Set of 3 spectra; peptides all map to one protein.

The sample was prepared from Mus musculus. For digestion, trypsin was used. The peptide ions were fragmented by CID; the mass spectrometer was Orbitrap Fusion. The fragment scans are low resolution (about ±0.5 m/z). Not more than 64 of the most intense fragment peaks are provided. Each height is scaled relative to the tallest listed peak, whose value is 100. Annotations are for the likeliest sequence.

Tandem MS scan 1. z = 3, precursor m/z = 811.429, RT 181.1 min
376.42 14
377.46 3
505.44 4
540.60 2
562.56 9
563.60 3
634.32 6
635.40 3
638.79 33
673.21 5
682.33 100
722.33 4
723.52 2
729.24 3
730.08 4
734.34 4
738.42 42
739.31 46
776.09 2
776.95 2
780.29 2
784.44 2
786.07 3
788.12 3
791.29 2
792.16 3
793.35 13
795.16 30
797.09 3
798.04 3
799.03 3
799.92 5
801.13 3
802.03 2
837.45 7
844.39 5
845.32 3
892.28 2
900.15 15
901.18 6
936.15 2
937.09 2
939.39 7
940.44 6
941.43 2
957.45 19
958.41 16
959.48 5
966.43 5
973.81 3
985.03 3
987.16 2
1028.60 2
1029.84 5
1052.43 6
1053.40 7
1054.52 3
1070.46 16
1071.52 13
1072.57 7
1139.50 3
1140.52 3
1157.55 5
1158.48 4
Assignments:
m/z 376.42: y1
m/z 505.44: y2
m/z 562.56: y3
m/z 722.33: y4
m/z 837.45: y5
m/z 966.43: y6
m/z 638.79: y9^2+
m/z 682.33: y10^2+
m/z 738.42: y11^2+
m/z 795.16: y12^2+
m/z 900.15: y14^2+
m/z 634.32: b5
m/z 844.39: b7
m/z 957.45: b8
m/z 1070.46: b9
m/z 1157.55: b10
m/z 377.46: y1 isotope
m/z 563.60: y3 isotope
m/z 635.40: b5 isotope
m/z 723.52: y4 isotope
m/z 845.32: b7 isotope
m/z 1071.52: b9 isotope
m/z 1158.48: b10 isotope
Rank 1: VFSWNPLILSPVLEDC[+57.0215]GEK[+229.1629] (99%)

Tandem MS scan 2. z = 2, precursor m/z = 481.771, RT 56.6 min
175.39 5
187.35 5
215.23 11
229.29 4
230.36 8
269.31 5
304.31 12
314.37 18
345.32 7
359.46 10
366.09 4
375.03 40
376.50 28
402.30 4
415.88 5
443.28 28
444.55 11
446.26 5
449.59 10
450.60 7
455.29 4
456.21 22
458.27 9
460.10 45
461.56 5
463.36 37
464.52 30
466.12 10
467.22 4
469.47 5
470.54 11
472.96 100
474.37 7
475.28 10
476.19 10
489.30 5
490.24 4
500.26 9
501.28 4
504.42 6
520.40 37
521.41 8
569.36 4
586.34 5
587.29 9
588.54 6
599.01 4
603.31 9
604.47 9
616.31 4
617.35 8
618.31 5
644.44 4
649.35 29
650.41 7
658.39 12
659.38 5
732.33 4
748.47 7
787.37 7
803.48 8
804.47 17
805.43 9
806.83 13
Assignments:
m/z 376.50: y1
m/z 463.36: y2
m/z 520.40: y3
m/z 649.35: y4
m/z 748.47: y5
m/z 375.03: y5^2+
m/z 215.23: b2
m/z 314.37: b3
m/z 443.28: b4
m/z 500.26: b5
m/z 587.29: b6
m/z 446.26: y2-NH3
m/z 569.36: b6-H2O
m/z 472.96: prec-H2O^2+
m/z 521.41: y3 isotope
m/z 650.41: y4 isotope
Rank 1: DVVEGSK[+229.1629] (95%)

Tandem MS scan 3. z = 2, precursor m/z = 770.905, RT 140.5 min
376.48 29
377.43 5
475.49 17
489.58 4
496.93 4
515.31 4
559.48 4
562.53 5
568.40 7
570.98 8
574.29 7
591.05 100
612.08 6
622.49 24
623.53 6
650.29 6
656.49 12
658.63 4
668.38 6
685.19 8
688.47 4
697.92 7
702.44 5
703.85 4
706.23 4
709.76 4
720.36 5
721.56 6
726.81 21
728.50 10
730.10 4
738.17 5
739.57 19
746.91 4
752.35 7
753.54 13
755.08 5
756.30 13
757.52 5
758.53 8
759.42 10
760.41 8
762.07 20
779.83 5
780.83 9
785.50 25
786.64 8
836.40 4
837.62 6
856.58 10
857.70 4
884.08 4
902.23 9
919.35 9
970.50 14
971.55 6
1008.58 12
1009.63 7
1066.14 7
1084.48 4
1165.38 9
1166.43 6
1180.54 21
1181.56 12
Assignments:
m/z 376.48: y1
m/z 475.49: y2
m/z 622.49: y3
m/z 785.50: y4
m/z 856.58: y5
m/z 970.50: y6
m/z 1180.54: y8
m/z 591.05: y8^2+
m/z 656.49: y9^2+
m/z 756.30: b8
m/z 919.35: b9
m/z 1165.38: b11
m/z 668.38: b7-NH3
m/z 902.23: b9-NH3
m/z 762.07: prec-H2O^2+
m/z 377.43: y1 isotope
m/z 623.53: y3 isotope
m/z 786.64: y4 isotope
m/z 857.70: y5 isotope
m/z 971.55: y6 isotope
m/z 1166.43: b11 isotope
m/z 1181.56: y8 isotope
Rank 1: DGGMPINAYFVK[+229.1629] (99%)

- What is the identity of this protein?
  Cell adhesion molecule-related/down-regulated by oncogenes (Cdon, Q32MD9).

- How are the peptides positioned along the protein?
  DGGMPINAYFVK (599-610), DVVEGSK (876-882), VFSWNPLILSPVLEDCGEK (1209-1227).

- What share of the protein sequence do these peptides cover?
  38 of 1250 residues (3%).